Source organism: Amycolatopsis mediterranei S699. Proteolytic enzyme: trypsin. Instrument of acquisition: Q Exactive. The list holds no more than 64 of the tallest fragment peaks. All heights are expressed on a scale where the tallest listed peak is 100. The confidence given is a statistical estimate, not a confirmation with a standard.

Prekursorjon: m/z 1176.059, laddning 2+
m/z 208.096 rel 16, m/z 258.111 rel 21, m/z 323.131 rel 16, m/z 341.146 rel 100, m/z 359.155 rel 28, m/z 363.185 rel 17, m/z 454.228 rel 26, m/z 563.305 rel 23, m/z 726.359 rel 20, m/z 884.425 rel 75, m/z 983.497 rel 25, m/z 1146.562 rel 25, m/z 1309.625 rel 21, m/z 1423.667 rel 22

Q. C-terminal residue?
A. K (lysine).

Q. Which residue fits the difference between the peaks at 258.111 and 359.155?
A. The gap equals 101.044 and corresponds to threonine (T), which has a residue mass of 101.048.

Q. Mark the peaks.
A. 341.146 b3-H2O; 884.425 y8; 359.155 b3; 454.228 b4-H2O; 1146.562 y10; 983.497 y9; 563.305 y5; 1423.667 y12; 1309.625 y11; 258.111 b2; 726.359 y6; 363.185 y3

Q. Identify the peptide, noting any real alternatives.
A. EQTIANGDVNYYVGTYSITDK (prob. 99%)

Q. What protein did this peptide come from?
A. ABC transporter substrate-binding protein (RAM_12015, A0A9R0NUI9), residues 125 to 145.

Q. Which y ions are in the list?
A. y3, y5, y6, y8, y9, y10, y11 and y12.

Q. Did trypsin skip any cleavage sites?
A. The peptide contains none.

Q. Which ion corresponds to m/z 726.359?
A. m/z 726.359 represents y6, namely the last 6 residues (YSITDK), charge 1+.